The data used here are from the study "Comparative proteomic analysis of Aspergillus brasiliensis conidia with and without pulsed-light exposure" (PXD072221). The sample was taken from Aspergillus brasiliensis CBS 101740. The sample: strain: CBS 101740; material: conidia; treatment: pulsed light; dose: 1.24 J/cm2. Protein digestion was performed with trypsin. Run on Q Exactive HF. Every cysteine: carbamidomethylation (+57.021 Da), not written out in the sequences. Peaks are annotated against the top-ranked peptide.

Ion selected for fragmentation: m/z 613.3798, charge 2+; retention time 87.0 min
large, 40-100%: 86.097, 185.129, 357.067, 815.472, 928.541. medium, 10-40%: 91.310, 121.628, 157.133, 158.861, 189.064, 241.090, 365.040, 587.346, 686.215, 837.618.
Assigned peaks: y5 587.346 | y7 815.472 | y8 928.541 | b2 185.129 | a2 157.133 | imm. L/I 86.097
Ranking:
1) ALILDLLEGLR - fairly high, 90%
Mods: none; Formula: C56H100N14O16; Intensity explained: 56%; Backbone bonds with an ion: 4 of 10; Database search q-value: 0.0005; Taxon: Aspergillus brasiliensis; Order not shown by the fragments: A1-L2, D5-L6, L7-R11